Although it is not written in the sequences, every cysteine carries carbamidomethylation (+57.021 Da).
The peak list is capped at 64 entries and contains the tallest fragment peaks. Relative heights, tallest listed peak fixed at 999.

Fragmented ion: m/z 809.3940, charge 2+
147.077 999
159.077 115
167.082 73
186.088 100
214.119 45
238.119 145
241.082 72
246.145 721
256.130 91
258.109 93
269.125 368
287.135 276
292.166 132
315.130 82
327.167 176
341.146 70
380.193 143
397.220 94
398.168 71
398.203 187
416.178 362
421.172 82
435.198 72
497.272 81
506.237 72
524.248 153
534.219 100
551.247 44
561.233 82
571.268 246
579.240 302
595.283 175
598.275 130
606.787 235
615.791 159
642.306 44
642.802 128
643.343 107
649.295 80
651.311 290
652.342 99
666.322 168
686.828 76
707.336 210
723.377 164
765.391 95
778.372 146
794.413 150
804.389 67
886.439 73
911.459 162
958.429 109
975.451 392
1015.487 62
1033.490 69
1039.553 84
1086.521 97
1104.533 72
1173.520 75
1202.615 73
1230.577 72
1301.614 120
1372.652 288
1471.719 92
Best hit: TGQEYKPGNPSAAAVQ
Match confidence: very high
Modifications: none
Molecular formula: C69H108N20O25
Calculated monoisotopic mass: 1616.7794 Da
Share of listed intensity explained: 77%
Backbone bonds with an ion: 11 of 15
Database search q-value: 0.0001
Source protein: Bifunctional glutamate/proline--tRNA ligase (Eprs1, Q8CGC7)
Protein's organism: Mus musculus
Annotated peaks:
| m/z | ion |
|---|---|
| 147.077 | y1 |
| 246.145 | y2 |
| 643.343 | y7 |
| 911.459 | y10 |
| 1039.553 | y11 |
| 1202.615 | y12 |
| 159.077 | b2 |
| 287.135 | b3 |
| 416.178 | b4 |
| 579.240 | b5 |
| 707.336 | b6 |
| 804.389 | b7 |
| 975.451 | b9 |
| 1230.577 | b12 |
| 615.791 | b12++ |
| 1301.614 | b13 |
| 651.311 | b13++ |
| 1372.652 | b14 |
| 686.828 | b14++ |
| 1471.719 | b15 |
| 269.125 | b3-H2O |
| 398.168 | b4-H2O |
| 561.233 | b5-H2O |
| 958.429 | b9-NH3 |
| 571.268 | b11-H2O++ |
| 606.787 | b12-H2O++ |
| 642.306 | b13-H2O++ |
| 642.802 | b13-NH3++ |
| 551.247 | a5 |
| 186.088 | internal GQ |
| 214.119 | internal AAA |
| 238.119 | internal PSA-H2O |
| 256.130 | internal PSA |
| 258.109 | internal QE |
| 292.166 | internal YK |
| 315.130 | internal GQE |
| 327.167 | internal PSAA |
| 397.220 | internal KPGN |
| 398.203 | internal PSAAA |
| 421.172 | internal QEY |
| 497.272 | internal PSAAAV |
| 524.248 | internal PGNPSA |

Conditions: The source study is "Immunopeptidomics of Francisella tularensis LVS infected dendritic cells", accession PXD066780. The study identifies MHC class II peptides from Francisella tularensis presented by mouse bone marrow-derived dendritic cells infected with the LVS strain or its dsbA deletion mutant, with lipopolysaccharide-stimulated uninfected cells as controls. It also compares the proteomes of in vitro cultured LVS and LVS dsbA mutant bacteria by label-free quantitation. The peptides under study were measured in the absence of a protease digestion step. Mass spectrometer used: Q Exactive.